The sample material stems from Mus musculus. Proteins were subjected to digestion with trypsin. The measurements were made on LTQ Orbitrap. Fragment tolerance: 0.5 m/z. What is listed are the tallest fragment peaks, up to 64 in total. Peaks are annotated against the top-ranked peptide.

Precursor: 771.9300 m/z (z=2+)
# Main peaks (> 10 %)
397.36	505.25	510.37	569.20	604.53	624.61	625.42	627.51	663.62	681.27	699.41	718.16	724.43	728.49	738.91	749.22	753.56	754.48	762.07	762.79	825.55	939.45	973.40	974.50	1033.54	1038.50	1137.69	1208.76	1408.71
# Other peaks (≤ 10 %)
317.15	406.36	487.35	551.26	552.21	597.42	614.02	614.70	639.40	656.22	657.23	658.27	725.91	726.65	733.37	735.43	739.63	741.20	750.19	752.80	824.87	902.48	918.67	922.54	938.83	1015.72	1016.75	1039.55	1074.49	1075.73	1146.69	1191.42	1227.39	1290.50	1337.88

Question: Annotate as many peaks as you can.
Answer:
397.36,y3 +SER(+6.02)
510.37,y4 +I
625.42,y5 +D
724.43,y6 +V
825.55,y7 +T
939.45,y8 +N
1038.50,y9 +V
1137.69,y10 +V
1208.76,y11 +A
1337.88,y12 +E
1408.71,y13 +A
406.36,b4
505.25,b5 +V
604.53,b6 +V
918.67,b9 +NTV
1033.54,b10 +D
1146.69,b11 +I
922.54,y8-NH3
317.15,b3-H2O
487.35,b5-H2O
1015.72,b10-H2O
762.79,precursor-H2O++
1039.55,y9 isotope

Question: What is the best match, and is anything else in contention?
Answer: K(+6.02)AEAVVNTVDISER(+6.02) (99%)

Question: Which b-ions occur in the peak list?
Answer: b4, b5, b6, b9, b10 and b11.

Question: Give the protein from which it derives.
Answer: pre-rRNA 2'-O-ribose RNA methyltransferase FTSJ3 (Ftsj3, Q9DBE9), residues 754 to 767.

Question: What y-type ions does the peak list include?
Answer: y3, y4, y5, y6, y7, y8, y9, y10, y11, y12 and y13.

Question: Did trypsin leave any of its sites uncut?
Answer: No site was missed.